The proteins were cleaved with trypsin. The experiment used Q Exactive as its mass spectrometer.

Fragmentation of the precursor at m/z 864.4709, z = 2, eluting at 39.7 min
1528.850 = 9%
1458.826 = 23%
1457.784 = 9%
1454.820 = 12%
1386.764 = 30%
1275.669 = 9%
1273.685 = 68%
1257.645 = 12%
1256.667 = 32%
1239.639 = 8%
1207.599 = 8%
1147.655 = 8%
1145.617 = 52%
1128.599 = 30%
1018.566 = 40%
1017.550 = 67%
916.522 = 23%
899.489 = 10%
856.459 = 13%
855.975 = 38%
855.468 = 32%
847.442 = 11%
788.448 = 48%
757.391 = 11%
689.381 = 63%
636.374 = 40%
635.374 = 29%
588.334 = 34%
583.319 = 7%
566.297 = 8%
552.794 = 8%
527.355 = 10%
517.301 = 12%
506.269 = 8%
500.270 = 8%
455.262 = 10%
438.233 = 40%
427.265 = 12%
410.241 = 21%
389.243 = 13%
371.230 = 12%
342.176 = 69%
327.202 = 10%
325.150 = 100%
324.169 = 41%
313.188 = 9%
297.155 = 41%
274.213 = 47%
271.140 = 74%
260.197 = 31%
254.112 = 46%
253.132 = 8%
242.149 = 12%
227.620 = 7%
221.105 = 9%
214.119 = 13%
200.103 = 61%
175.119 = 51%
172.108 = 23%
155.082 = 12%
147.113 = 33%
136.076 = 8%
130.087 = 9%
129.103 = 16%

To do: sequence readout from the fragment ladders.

The uncharged mass of the precursor at m/z 864.4709 (2+) is 1726.927 Da.

y-ion ladder, read starting at the C-terminus, from H2O plus a proton (19.018):
y1 147.113: +128.095 = K
y2 260.197: +113.084 = L/I
y3 389.243: +129.046 = E
y4 517.301: +128.058 = Q
y5 588.334: +71.033 = A
y6 689.381: +101.047 = T
y7 788.448: +99.067 = V
y8 916.522: +128.074 = Q
y9 1017.550: +101.028 = T
y10 1145.617: +128.067 = Q
y11 1273.685: +128.068 = Q
y12 1386.764: +113.079 = L/I
y13 1457.784: +71.020 = A
How far from the last y ion to MH+? 270.15 = a mass that would fit N + R

b series | from N-terminus | start H+ (1.007):
b2 200.103: +199.096 = a mass that would fit A + Q
b3 271.140: +71.037 = A
b4 342.176: +71.036 = A
b5 455.262: +113.086 = L/I
b6 583.319: +128.057 = Q

Sequence with mass gaps: (199.096 Da)AALQQTQVTAQELK. Leu and Ile weigh the same, so both are written L.

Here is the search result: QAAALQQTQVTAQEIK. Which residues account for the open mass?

- QA: calculated 199.096, observed 199.096
The whole peptide comes to 1726.921 Da, against 1726.927 measured.

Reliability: very strong
Marked peaks:
ion	m/z
b4-NH3	325.150
b3	271.140
b4	342.176
y11	1273.685
y9	1017.550
y6	689.381
b2	200.103
y10	1145.617
y7	788.448
b3-NH3	254.112
b4-H2O	324.169
b5-NH3	438.233
prec-H2O(2+) 13C	855.975
y5	588.334
y1	147.113
prec-H2O(2+)	855.468
y11-NH3	1256.667
y2	260.197
y12	1386.764
y10-NH3	1128.599
a2	172.108
y8	916.522
y1-H2O	129.103
y3	389.243
int AAA	214.119
y4	517.301
a5	427.265
y3-H2O	371.230
int LQ	242.149
int AAAL	327.202
y8-NH3	899.489
b5	455.262
int ALQ	313.188
y13	1457.784
y1-NH3	130.087
y14	1528.850
y4-NH3	500.270
b3-H2O	253.132
b6-NH3	566.297
b6	583.319